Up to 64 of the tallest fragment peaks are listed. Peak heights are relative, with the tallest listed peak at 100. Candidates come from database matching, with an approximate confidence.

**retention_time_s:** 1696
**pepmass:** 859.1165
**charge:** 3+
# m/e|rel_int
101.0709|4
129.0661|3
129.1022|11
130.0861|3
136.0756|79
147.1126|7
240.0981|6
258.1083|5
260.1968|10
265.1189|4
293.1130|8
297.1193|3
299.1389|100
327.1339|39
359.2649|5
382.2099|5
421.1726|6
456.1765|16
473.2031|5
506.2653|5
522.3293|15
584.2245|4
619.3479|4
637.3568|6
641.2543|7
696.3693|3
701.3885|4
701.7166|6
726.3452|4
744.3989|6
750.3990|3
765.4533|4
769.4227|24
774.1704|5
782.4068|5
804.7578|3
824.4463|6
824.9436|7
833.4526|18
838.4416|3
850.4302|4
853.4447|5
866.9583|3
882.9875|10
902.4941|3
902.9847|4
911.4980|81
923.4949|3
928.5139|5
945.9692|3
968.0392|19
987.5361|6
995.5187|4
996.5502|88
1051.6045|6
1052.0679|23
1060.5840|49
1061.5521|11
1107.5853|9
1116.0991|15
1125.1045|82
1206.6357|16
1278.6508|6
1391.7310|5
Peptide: YYEQGIGVQPNRELYKDYVLK
Chance of being right: 99%
Mods: none
Chemical formula: C119H179N29O35
Calculated mass: 2574.3118 Da
Bond coverage: 16 of 20
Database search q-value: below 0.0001
Taxon: Akkermansia muciniphila
Order taken from the database: P10-L14
Fragment annotation:
299.14 → a2
996.55 → y17^2+
1125.10 → y19^2+
911.50 → y15^2+
136.08 → immonium Y
1060.58 → y18^2+
327.13 → b2
769.42 → y12^2+
1052.07 → y18-NH3^2+
968.04 → y16^2+
833.45 → y13^2+
456.18 → b3
1206.64 → y20^2+
522.33 → y4
1116.10 → y19-H2O^2+
129.10 → y1-H2O
260.20 → y2
882.99 → y14^2+
293.11 → int. YE
147.11 → y1
824.94 → y13-NH3^2+
641.25 → b5
637.36 → y5
240.10 → int. EQ-H2O
824.45 → y13-H2O^2+
421.17 → int. YEQ
987.54 → y17-H2O^2+
258.11 → int. EQ
853.44 → precursor-NH3^3+
359.26 → y3
382.21 → int. GVQP
928.51 → y7
506.27 → int. KDYV
902.98 → y15-NH3^2+
619.35 → y5-H2O
101.07 → immonium Q
265.12 → int. YE-CO
765.45 → y6
902.49 → y15-H2O^2+
130.09 → y1-NH3
804.76 → y20^3+
750.40 → y19^3+

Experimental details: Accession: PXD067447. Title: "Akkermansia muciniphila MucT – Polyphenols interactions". The sample was prepared from Akkermansia muciniphila ATCC BAA-835. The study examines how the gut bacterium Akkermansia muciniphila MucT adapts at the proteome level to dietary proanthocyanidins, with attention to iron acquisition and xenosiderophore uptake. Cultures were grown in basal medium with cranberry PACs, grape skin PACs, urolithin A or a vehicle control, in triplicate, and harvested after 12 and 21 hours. Recorded for this sample: strain: MucT (ATCC BAA-835); material: cells; medium: basal medium; treatment: vehicle control; time: 12 h. The enzyme used for digestion was trypsin. Measured on Orbitrap Exploris 480 (HCD).